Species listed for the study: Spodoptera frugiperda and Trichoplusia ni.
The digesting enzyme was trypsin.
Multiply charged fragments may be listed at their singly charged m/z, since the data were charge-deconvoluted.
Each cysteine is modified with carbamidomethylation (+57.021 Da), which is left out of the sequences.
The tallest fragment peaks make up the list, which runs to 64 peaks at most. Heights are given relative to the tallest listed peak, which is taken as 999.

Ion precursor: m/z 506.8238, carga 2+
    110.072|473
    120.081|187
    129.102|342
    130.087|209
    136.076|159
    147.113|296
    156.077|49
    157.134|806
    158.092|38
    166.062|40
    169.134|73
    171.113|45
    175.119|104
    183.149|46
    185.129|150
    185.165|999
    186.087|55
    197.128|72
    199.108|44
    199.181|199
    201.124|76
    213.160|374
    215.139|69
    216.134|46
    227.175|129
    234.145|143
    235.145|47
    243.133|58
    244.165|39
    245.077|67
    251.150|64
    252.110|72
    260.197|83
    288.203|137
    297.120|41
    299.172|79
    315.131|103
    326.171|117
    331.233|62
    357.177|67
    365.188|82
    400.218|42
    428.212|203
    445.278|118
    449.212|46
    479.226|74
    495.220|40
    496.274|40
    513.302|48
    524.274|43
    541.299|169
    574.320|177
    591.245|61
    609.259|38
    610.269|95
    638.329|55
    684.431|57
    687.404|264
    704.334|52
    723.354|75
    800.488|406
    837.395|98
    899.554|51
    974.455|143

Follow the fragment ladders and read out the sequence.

With m/z 506.8238 and charge 2+, the precursor has a neutral mass of 1011.633 Da.

y ions: C-terminus first, starting mass water plus a proton (19.018):
y1 147.113: +128.095 = K
y2 260.197: +113.084 = L/I
y3 331.233: +71.036 = A
y4 445.278: +114.045 = N
y5 574.320: +129.042 = E
y6 687.404: +113.084 = L/I
y7 800.488: +113.084 = L/I
y8 899.554: +99.066 = V
Beyond the last y ion, up to the whole peptide (MH+): 113.09 = L/I

LVILENAIK matches; calculated mass 1011.633 Da. The steps do not tell L from I, so the letters chosen there are not shown by the ladders.

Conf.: very strong
Peak labels:
147.11	y1
260.20	y2
331.23	y3
445.28	y4
574.32	y5
687.40	y6
800.49	y7
899.55	y8
213.16	b2
129.10	y1-H2O
130.09	y1-NH3
185.17	a2
297.12	internal ENA-H2O
299.17	internal NAI
315.13	internal ENA
357.18	internal LEN
428.21	internal LENA